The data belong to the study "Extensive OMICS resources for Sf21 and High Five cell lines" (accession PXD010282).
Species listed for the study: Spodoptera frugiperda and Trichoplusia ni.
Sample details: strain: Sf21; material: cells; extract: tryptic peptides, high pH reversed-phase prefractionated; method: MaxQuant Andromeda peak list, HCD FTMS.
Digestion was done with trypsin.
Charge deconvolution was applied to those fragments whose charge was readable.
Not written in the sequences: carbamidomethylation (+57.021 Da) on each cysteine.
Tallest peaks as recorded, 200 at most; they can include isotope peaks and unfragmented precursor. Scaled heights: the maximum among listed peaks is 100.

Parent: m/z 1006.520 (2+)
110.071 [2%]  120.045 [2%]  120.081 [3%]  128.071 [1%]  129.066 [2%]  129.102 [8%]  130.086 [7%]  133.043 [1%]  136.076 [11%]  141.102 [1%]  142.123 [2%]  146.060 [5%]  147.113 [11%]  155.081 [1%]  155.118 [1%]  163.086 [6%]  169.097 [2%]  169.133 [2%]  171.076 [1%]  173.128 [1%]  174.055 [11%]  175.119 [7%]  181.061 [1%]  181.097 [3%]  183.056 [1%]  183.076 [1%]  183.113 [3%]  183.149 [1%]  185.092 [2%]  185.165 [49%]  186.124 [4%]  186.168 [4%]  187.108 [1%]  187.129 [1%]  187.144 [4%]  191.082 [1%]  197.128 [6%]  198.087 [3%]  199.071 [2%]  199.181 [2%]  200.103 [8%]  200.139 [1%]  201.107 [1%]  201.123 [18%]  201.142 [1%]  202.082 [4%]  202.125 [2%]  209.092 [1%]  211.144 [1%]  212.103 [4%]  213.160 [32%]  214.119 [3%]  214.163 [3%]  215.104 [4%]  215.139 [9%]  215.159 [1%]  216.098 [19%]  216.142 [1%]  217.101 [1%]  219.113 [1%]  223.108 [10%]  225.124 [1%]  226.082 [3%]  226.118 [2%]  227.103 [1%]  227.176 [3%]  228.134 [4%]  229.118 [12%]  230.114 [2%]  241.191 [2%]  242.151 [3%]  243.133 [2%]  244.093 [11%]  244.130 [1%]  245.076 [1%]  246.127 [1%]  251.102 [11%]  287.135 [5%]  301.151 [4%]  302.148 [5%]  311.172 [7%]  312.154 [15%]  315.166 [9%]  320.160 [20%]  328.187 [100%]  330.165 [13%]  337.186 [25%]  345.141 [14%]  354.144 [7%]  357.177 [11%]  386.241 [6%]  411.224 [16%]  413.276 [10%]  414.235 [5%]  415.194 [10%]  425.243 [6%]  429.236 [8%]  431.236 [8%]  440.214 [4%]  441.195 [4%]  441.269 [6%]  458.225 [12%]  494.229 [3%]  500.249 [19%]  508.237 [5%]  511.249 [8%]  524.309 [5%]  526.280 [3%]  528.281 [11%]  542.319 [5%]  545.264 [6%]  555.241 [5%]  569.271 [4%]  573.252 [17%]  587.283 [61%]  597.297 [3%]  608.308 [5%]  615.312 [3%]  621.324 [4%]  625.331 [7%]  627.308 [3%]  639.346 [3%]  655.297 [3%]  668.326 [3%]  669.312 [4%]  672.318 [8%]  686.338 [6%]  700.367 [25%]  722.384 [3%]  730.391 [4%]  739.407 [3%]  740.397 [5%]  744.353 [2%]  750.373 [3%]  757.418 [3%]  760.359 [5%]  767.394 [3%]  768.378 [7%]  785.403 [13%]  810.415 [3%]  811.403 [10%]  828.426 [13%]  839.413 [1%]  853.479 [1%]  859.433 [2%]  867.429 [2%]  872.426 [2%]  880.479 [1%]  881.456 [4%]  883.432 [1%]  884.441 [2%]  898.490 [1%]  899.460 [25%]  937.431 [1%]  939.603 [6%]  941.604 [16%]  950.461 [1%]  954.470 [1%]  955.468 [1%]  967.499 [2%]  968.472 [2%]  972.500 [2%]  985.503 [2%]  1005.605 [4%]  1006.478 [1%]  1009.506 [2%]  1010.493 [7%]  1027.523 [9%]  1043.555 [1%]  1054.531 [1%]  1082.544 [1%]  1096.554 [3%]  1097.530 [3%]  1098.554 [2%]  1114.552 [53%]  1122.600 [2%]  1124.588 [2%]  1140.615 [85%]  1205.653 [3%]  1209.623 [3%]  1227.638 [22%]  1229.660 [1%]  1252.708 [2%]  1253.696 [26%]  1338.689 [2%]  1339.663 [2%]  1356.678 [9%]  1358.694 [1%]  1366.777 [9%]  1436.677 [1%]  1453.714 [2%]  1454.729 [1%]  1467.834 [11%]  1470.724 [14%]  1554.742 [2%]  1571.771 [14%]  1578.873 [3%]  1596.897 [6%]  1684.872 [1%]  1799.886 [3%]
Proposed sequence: IVDLTNEISQAQISYW[+3.9949]K [probable]
Modified residues: oxidation to kynurenine on W16
Formula: C90H142N22O30
Residues whose order the peaks leave open: I1-V2
Labelled peaks: y1-H2O 129.102, y1-NH3 130.086, Imm-Y 136.076, y1 147.113, internal-IS-CO 173.128, internal-IS-H2O 183.113, a2 185.165, a2 iso1 186.168, internal-VD-CO 187.108, internal-LT-CO 187.144, internal-LT-H2O 197.128, internal-TN-H2O 198.087, internal-QA 200.103, internal-QA iso1 201.107, internal-IS 201.123, internal-IS iso1 202.125, b2 213.160, b2 iso1 214.163, internal-VD 215.104, internal-LT 215.139, internal-TN 216.098, internal-LT iso1 216.142, internal-TN iso1 217.101, internal-SY-CO 223.108, internal-EI-H2O 225.124, internal-NE-H2O 226.082, internal-DL 229.118, internal-QI 242.151, internal-EI 243.133, internal-NE 244.093, internal-SY 251.102, internal-SQA 287.135, internal-DLT-H2O 312.154, y2-NH3 320.160, b3 328.187, internal-DLT 330.165, y2 337.186, internal-TNE 345.141, internal-YW[+3.9949] 354.144, internal-NEI 357.177, a4 413.276, internal-SQAQ 415.194, internal-VDLT 429.236, b4 441.269, internal-LTNE 458.225, y3 500.249, b5-H2O 524.309, b5 542.319, y4-H2O 569.271, y4 587.283, y5 700.367, b7-H2O 767.394, b7-NH3 768.378, b7 785.403, y6-H2O 810.415, y6-NH3 811.403, y6 828.426, b8-H2O 880.479, b8-NH3 881.456, b8 898.490, y7 899.460, y8-H2O 1009.506, y8-NH3 1010.493, y8 1027.523, b10-NH3 1096.554, y9-NH3 1097.530, y9 1114.552, y10-H2O 1209.623, y10 1227.638, y11-NH3 1339.663, y11 1356.678, y12 1470.724, y13-NH3 1554.742, y13 1571.771, y15 1799.886